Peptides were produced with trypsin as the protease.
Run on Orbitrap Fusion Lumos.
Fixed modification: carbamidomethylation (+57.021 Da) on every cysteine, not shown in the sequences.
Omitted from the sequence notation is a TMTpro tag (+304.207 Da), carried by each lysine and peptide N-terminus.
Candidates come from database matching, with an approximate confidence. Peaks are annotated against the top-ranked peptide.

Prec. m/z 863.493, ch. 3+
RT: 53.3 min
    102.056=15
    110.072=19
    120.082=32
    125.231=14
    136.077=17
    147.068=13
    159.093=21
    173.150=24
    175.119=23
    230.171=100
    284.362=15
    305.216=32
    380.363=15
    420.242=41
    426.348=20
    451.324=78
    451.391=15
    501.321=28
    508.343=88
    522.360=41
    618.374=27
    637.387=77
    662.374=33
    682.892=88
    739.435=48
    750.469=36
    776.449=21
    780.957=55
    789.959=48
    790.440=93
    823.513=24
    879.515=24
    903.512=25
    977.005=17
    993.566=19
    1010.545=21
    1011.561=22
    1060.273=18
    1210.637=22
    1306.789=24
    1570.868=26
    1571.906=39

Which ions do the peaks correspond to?
* 102.056 = imm E
* 120.082 = imm F
* 136.077 = imm Y
* 305.216 = intact tag
* 451.324 = y(1)
* 501.321 = b(3) 2+
* 508.343 = y(2)
* 618.374 = b(5) 2+
* 637.387 = y(3)
* 682.892 = b(6) 2+
* 739.435 = b(7) 2+
* 750.469 = y(4)
* 780.957 = b(8)-H2O 2+
* 789.959 = b(8) 2+
* 879.515 = y(5)

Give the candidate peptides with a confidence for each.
{"KTYFSELTMELEGK": "secure"}

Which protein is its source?
Microtubule-actin cross-linking factor 1, isoforms 1/2/3/4 (Macf1, Q9QXZ0), residues 719 to 732.

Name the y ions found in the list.
y1, y2, y3, y4 and y5.